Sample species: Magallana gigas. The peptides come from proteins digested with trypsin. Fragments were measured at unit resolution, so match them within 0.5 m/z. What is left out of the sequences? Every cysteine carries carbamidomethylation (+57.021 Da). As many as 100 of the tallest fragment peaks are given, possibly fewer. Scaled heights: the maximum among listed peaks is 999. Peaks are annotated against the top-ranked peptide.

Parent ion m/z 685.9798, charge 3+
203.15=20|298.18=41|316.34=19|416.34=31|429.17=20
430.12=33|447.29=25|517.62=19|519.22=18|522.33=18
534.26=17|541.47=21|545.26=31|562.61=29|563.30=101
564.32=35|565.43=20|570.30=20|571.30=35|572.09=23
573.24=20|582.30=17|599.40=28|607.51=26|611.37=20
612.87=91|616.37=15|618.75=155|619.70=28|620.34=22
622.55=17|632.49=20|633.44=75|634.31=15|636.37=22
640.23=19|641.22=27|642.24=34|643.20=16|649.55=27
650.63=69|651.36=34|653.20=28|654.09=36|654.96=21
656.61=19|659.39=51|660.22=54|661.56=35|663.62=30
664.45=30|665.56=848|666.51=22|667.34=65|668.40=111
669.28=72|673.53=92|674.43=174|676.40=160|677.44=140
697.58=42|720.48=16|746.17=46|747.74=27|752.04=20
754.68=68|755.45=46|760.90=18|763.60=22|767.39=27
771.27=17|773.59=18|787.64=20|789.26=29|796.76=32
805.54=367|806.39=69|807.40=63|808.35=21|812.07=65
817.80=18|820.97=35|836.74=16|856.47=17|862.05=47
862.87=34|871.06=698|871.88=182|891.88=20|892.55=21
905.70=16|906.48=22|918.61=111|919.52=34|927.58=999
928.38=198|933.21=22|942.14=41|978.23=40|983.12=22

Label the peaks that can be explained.
416.34 is y3 +LQR, 545.26 is y4 +E, 659.39 is y5 +N, 906.48 is y7 +CS, 805.54 is y13(2+), 871.06 is y14(2+) +M, 927.58 is y15(2+) +I, 618.75 is y15(3+), 918.61 is y15-H2O(2+), 612.87 is y15-H2O(3+)

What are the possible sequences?
TTIMTDETEKCSNELQR (very strong, 99%)